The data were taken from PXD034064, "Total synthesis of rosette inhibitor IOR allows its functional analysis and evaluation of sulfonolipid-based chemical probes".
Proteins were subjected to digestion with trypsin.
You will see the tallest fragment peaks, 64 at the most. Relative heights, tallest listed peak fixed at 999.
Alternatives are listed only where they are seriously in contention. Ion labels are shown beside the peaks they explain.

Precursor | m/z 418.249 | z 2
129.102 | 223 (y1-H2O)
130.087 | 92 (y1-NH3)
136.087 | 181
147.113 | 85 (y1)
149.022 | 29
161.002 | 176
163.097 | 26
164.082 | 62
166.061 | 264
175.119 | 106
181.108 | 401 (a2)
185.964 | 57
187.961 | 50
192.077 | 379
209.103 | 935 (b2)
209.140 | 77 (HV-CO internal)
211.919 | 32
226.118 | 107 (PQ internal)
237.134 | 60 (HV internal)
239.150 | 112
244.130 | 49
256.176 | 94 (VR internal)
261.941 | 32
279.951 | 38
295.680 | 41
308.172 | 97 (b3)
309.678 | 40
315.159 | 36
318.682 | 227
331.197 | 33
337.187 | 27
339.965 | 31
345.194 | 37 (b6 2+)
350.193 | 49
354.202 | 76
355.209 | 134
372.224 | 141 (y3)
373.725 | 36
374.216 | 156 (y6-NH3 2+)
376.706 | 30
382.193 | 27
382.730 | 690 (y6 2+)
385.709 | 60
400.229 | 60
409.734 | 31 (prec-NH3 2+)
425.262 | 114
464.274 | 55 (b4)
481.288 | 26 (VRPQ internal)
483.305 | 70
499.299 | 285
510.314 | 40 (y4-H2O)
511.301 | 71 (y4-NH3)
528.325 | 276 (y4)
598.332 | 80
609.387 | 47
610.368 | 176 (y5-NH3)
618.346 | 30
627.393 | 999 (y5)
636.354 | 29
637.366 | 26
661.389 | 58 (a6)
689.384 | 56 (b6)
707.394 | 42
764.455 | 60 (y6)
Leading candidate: AHVRPQK (near certain, 99%)
Mods: none
Molecular formula: C36H62N14O9
Calculated monoisotopic mass: 834.4824 Da
Organism: Salpingoeca rosetta
Measured neutral mass: 834.483 Da
Order not shown by the fragments: P5-Q6